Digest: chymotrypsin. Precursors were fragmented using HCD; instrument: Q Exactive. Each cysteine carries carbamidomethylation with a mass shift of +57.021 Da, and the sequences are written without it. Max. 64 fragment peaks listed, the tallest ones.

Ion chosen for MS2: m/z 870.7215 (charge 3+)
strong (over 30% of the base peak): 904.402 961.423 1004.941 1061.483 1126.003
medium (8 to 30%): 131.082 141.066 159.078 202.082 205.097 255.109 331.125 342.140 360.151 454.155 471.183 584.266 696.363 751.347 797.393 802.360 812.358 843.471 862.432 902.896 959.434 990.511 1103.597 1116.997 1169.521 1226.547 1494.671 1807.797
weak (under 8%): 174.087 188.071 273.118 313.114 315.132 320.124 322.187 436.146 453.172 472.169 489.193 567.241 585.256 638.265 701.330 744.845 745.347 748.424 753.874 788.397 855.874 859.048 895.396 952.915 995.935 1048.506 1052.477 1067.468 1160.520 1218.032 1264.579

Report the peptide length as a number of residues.
It contains 23 residues.

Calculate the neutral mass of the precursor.
2609.143 Da, which is the difference m/z − 1.00728 multiplied by 3.

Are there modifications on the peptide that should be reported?
No reportable modification.

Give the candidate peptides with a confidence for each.
1. GTNSELSNPSETESERKDELSDW [99%]

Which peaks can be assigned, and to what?
131.082 a2 | 141.066 b2-H2O | 159.078 b2 | 174.087 NS-CO internal | 202.082 NS internal | 205.097 y1 | 255.109 b3-H2O | 273.118 b3 | 313.114 NSE-H2O internal | 320.124 y2 | 331.125 NSE internal | 342.140 b4-H2O | 360.151 b4 | 471.183 b5-H2O | 472.169 b5-NH3 | 489.193 b5 | 584.266 b6-H2O | 585.256 b6-NH3 | 812.358 y13++ | 855.874 y14++ | 895.396 y15-H2O++ | 904.402 y15++ | 952.915 y16-NH3++ | 961.423 y16++ | 995.935 y17-H2O++ | 1004.941 y17++ | 1048.506 y8 | 1052.477 y18-H2O++ | 1061.483 y18++ | 1116.997 y19-H2O++ | 1126.003 y19++ | 1160.520 y9-NH3 | 1169.521 y20++ | 1218.032 y21-NH3++ | 1226.547 y21++ | 1264.579 y10 | 1494.671 y12 | 1807.797 y15

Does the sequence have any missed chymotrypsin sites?
2 missed: after L6 and L20.